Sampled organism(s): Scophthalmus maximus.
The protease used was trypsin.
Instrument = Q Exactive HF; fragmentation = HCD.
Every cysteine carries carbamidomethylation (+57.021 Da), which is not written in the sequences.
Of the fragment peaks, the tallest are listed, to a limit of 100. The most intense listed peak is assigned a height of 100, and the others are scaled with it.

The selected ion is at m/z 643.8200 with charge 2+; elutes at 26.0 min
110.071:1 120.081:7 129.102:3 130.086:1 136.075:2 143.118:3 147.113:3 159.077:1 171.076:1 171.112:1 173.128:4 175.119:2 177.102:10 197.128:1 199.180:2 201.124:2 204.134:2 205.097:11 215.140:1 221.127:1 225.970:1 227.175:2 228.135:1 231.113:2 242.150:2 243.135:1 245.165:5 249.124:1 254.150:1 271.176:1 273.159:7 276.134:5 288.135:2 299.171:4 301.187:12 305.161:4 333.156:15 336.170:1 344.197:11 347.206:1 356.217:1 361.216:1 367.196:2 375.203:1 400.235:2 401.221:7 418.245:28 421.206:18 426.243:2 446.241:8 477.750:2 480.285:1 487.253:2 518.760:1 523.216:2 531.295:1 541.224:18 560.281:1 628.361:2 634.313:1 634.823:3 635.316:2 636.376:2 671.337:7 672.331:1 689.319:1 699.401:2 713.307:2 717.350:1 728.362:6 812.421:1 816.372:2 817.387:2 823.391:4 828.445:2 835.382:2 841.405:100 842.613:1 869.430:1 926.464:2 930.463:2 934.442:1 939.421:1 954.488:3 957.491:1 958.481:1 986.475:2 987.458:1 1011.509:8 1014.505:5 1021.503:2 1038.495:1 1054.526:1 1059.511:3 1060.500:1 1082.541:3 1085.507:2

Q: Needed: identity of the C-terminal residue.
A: K, that is, lysine.

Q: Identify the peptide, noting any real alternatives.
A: GFAGLP[+15.9949]GPSGEPGK (probable)

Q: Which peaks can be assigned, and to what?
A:
imm F: 120.081
y1-H2O: 129.102
y1-NH3: 130.086
internal-GL-CO: 143.118
y1: 147.113
internal-P[+15.9949]G: 171.076
internal-GL: 171.112
a2: 177.102
y2: 204.134
b2: 205.097
internal-AGL: 242.150
b3: 276.134
y3: 301.187
a4: 305.161
b4: 333.156
y7^2: 336.170
a5: 418.245
y9^2: 421.206
b5: 446.241
y10^2: 477.750
y5: 487.253
internal-P[+15.9949]GPSGE: 541.224
p-H2O^2: 634.823
y7: 671.337
y8: 728.362
y9-H2O: 823.391
y9: 841.405
y10: 954.488
y11: 1011.509
y12: 1082.541

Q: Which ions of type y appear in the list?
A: y1, y2, y3, y5, y7, y8, y9, y10, y11 and y12.